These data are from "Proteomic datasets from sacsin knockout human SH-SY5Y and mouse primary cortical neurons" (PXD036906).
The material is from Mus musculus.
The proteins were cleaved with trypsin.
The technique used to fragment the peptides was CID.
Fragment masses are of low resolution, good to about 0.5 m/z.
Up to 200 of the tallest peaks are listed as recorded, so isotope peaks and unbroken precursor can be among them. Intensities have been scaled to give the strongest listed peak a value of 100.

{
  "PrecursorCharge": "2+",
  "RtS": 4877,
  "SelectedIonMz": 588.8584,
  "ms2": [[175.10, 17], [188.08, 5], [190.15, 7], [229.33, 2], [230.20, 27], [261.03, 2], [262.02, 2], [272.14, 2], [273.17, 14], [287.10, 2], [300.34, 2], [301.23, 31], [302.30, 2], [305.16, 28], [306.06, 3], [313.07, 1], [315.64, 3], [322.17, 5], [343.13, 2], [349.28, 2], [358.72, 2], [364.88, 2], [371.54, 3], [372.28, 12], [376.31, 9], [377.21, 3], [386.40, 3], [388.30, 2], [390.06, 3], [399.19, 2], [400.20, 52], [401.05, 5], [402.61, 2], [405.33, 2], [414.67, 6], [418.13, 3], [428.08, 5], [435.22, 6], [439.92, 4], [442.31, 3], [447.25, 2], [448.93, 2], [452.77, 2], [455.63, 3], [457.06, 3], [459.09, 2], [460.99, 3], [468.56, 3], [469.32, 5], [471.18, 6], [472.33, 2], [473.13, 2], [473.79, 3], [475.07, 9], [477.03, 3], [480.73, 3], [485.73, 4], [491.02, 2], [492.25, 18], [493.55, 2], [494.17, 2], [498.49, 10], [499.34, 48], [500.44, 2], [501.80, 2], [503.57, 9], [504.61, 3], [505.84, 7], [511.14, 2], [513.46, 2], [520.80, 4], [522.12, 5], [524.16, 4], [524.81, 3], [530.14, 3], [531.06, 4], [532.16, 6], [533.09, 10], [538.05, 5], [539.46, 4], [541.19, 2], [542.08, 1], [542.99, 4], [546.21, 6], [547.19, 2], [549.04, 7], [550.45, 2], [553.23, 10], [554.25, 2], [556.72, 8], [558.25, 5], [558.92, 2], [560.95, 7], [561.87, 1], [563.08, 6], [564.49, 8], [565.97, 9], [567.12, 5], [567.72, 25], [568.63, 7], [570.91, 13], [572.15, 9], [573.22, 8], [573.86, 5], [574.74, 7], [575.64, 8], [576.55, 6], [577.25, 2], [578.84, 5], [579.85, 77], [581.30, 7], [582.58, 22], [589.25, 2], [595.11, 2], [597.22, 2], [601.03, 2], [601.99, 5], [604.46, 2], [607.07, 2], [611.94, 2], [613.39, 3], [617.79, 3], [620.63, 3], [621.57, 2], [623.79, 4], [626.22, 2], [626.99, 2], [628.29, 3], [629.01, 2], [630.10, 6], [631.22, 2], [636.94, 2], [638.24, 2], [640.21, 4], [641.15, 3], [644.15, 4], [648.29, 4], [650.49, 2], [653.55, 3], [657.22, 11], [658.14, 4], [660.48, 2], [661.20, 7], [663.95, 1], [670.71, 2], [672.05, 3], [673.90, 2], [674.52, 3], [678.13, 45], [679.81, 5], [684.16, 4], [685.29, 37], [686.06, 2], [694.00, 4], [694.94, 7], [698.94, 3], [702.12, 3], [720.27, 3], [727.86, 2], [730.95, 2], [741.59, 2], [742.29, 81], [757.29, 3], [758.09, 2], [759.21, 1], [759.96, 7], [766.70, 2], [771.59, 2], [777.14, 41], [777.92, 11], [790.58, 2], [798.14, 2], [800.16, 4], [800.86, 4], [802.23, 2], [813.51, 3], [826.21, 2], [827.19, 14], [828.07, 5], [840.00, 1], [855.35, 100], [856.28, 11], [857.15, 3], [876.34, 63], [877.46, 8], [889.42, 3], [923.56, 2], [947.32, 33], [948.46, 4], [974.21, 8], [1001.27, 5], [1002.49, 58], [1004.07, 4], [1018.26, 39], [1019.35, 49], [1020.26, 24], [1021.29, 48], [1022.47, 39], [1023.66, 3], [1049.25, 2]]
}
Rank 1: [TMT6plex]-AVVWGLFR
Estimated probability: 0.99
Alternatives: none in contention
Molecular formula: C55[13C]4H90N13[15N]O11
Theoretical neutral mass: 1175.7018 Da
Backbone bonds with an ion: 7 of 7
Source protein: DmX-like protein 2 (Dmxl2, Q8BPN8)
Assignments: 175.10 = y1; 273.17 = a1; 301.23 = b1; 305.16 = y2-NH3; 322.17 = y2; 372.28 = a2; 400.20 = b2; 401.05 = b2 iso1; 435.22 = y3; 475.07 = y4-NH3; 492.25 = y4; 499.34 = b3; 500.44 = b3 iso1; 579.85 = precursor-H2O++; 678.13 = y5; 685.29 = b4; 742.29 = b5; 777.14 = y6; 855.35 = b6; 856.28 = b6 iso1; 876.34 = y7; 877.46 = y7 iso1; 1002.49 = b7